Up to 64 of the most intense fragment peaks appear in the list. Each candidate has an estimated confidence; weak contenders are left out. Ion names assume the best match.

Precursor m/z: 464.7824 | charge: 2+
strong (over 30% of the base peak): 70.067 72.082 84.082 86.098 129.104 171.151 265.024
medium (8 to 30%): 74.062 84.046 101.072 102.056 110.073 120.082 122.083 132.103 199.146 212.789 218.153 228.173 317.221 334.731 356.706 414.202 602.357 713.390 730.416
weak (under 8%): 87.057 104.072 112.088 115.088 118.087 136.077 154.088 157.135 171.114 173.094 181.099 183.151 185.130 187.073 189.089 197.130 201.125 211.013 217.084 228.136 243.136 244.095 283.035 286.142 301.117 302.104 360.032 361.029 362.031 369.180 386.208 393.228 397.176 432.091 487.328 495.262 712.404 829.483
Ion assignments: immonium V = 72.082; immonium Q-NH3 = 84.046; immonium K-NH3 = 84.082; immonium L/I = 86.098; immonium Q = 101.072; GI internal = 171.114; a2 = 171.151; b2 = 199.146; y2-NH3 = 201.125; y2 = 218.153; VQ internal = 228.136; VK internal = 228.173; QD internal = 244.095; DGI internal = 286.142; QDG internal = 301.117; y3 = 317.221; y7-H2O²⁺ = 356.706; QDGI internal = 414.202; y5 = 487.328; y6 = 602.357; y7-H2O = 712.404; y7-NH3 = 713.390; y7 = 730.416; y8 = 829.483
Match: VVQDGIVKA (firm)
Modified residues: none
Calculated mass: 927.5389 Da
Precursor error: +12.2 ppm
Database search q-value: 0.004
Protein's organism: Homo sapiens
Precursor neutral mass: 927.550 Da
Order taken from the database: G5-I6, K8-A9

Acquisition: Species of origin: Homo sapiens. Sample details: strain: HAP1; material: cultured cells; extract: HLA class I immunopeptides (W6/32 immunoprecipitation). No digest: the peptides were measured without adding a protease. The instrument was Q Exactive HF, and the fragmentation method was HCD.